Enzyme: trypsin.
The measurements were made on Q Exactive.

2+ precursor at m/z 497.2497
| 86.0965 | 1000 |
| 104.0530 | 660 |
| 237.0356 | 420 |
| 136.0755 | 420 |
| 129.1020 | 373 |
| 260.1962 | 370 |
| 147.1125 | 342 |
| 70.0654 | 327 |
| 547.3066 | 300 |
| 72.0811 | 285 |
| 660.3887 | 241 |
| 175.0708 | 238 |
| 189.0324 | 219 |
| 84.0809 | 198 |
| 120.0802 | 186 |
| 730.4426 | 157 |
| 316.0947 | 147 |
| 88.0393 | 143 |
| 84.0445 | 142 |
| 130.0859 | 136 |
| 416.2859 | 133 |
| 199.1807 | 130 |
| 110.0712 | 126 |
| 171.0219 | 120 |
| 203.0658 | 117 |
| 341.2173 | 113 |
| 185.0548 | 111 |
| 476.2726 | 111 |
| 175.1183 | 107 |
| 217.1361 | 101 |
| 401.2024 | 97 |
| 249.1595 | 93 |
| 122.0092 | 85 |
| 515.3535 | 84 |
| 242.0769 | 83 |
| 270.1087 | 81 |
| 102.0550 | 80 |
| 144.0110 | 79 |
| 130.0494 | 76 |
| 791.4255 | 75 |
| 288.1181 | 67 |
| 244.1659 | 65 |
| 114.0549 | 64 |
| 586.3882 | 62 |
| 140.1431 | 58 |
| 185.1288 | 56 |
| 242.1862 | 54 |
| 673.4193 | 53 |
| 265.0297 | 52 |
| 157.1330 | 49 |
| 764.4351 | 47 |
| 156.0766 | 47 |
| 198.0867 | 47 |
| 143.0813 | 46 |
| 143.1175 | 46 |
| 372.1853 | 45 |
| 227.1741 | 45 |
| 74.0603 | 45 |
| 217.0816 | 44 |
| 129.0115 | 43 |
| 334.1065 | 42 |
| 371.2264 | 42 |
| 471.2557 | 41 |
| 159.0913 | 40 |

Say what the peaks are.
- y1 +K, 147.1125
- y2 +L, 260.1962
- y4 +SE, 476.2726
- y5 +A, 547.3066
- y6 +L, 660.3887
- y7 +M, 791.4255
- b2 +DS, 203.0658
- b3 +M, 334.1065
- y1-H2O, 129.1020
- y1-NH3, 130.0859
- y2-H2O, 242.1862
- y3-H2O, 371.2264
- b2-H2O, 185.0548
- b3-H2O, 316.0947
- a1, 88.0393
- a2, 175.0708
- internal-LA-CO, 157.1330
- internal-LA, 185.1288
- internal-SE, 217.0816
- internal-ASE-H2O, 270.1087
- internal-ASE, 288.1181
- internal-LASE, 401.2024
- imm(E-H2O), 84.0445
- imm(K-NH3), 84.0809
- imm(L/I), 86.0965
- imm(E), 102.0550
- imm(M), 104.0530

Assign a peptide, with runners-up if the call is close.
DSMLASELK [almost certain]

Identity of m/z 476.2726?
For m/z 476.2726, the assignment is y4: the last 4 residues (SELK), charge 1+.

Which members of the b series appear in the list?
b2 and b3.

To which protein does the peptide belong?
Ubiquitin-like protein ISG15 (ISG15, A0A8P0NKJ2), residues 27 to 35; number of other genes with the same peptide: 1.

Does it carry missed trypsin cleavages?
No, none.